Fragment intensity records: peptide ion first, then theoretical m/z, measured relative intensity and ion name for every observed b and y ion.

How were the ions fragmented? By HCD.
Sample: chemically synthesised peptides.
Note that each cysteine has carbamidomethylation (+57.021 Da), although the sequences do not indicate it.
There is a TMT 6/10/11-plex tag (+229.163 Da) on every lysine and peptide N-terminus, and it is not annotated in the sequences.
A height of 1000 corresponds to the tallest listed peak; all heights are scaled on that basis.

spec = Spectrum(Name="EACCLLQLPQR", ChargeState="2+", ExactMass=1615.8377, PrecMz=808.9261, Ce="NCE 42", mass_to_charge=[175.119,359.213,400.230,750.311,863.395,590.281,430.250,976.479,513.314,1104.538,1258.640,754.457,641.373,867.541,1027.572,1187.602,303.178,1217.622,321.190], intensity=[1000,989,899,832,787,449,427,416,259,259,225,169,146,112,101,90,56,34,22], label=["y1","b1","y3","b4","b5","b3","b2","b6","y4","b7","y10","y6","y5","y7","y8","y9","y2","b8","y5++"])

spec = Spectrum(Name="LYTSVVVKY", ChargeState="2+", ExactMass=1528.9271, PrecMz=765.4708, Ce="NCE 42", mass_to_charge=[343.254,694.397,793.466,539.339,892.534,506.318,607.365,638.407,737.476,991.603,1024.624,923.576,836.544,1187.687,674.934], intensity=[1000,770,570,480,460,440,380,320,230,140,100,80,60,60,30], label=["b1","b4","b5","y2","b6","b2","b3","y3","y4","b7","y7","y6","y5","y8","b8++"])

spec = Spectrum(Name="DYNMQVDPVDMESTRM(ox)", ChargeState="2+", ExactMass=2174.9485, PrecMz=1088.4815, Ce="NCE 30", mass_to_charge=[1095.498,1081.465,345.197,881.402,980.471,770.317,622.303,1406.646,753.344,508.260,1005.959,510.234,1196.492,1291.619,423.202,885.344,1295.561,1666.729,166.053,639.277,1423.619], intensity=[1000,460,220,210,180,160,150,130,120,100,90,50,50,30,20,20,20,20,10,10,10], label=["b7","y9","b1","b5","b6","y6","b3","b10","b4","b2","b15++","y4","y10","b9","y3","y7","y11","b12","y1","y5","y12"])

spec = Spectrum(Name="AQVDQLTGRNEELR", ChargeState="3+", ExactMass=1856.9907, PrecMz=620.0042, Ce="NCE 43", mass_to_charge=[288.203,175.119,429.266,643.361,301.207,608.326,528.334,771.420,417.246,660.331,785.905,721.383,546.288,437.230,842.447,884.504,408.720,487.754,544.296,656.862,665.839,779.403,985.552,715.373,1042.573], intensity=[1000,890,700,600,340,280,230,220,130,90,90,60,50,30,30,30,20,20,20,20,20,20,20,10,10], label=["y2","y1","b2","b4","b1","y10++","b3","b5","y3","y5","b12++","b11++","y4","y7++","b13++","b6","y6++","y8++","y9++","b10++","y11++","y13++","b7","y12++","b8"])